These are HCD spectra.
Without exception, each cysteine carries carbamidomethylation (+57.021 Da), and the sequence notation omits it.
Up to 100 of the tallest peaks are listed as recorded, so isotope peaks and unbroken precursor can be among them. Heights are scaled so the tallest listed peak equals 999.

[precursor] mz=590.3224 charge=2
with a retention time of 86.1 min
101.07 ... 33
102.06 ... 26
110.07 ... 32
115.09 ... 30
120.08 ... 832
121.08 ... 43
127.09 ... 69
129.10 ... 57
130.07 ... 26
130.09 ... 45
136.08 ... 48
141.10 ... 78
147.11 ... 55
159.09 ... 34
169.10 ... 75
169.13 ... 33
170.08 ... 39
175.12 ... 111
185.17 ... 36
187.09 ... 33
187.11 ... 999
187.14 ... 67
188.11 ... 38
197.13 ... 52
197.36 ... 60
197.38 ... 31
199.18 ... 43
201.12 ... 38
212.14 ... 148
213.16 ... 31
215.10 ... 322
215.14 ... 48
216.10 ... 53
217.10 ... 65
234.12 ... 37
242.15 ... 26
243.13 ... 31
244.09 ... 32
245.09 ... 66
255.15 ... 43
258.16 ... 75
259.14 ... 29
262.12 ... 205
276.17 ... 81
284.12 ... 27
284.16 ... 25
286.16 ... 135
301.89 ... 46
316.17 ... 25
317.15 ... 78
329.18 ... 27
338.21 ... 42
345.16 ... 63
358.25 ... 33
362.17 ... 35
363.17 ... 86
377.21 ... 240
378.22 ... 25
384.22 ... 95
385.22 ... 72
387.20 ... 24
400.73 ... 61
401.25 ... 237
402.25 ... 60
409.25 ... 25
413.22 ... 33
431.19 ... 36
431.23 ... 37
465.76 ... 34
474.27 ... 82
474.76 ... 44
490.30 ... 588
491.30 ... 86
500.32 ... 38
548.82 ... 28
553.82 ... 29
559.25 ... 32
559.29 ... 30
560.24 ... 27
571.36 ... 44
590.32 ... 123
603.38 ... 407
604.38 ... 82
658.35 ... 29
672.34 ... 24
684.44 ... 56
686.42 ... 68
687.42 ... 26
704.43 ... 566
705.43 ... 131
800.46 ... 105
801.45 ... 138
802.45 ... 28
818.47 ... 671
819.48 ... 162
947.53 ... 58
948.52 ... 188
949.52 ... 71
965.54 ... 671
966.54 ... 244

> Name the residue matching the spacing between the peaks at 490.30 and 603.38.
The separation is 113.08, consistent with leucine or isoleucine (L/I) at residue mass 113.08.

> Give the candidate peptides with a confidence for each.
N[Deamidated]VFNTILTTR
How sure: 0.99

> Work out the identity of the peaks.
120.08  F immonium
121.08  F immonium iso1
175.12  y(1)
187.11  a(2)
187.14  int TI-28
188.11  a(2) iso1
197.13  int TI-18
215.10  b(2)
215.14  int TI
216.10  int NT
234.12  int FN-28
259.14  y(2)-17
262.12  int FN
276.17  y(2)
329.18  int NTI
345.16  int FNT-18
362.17  b(3)
363.17  int FNT
377.21  y(3)
378.22  y(3) iso1
400.73  y(7)-18^2
474.27  y(8)-18^2
474.76  y(8)-17^2
490.30  y(4)
491.30  y(4) iso1
559.25  b(5)-18
560.24  b(5)-17
603.38  y(5)
604.38  y(5) iso1
672.34  b(6)-18
686.42  y(6)-18
687.42  y(6)-18 iso1
704.43  y(6)
705.43  y(6) iso1
800.46  y(7)-18
801.45  y(7)-17
802.45  y(7)-17 iso1
818.47  y(7)
819.48  y(7) iso1
947.53  y(8)-18
948.52  y(8)-17
949.52  y(8)-17 iso1
965.54  y(8)
966.54  y(8) iso1

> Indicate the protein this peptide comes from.
Annexin A1 (ANXA1, P04083), residues 219 to 228.

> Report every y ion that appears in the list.
y1, y2, y3, y4, y5, y6, y7 and y8.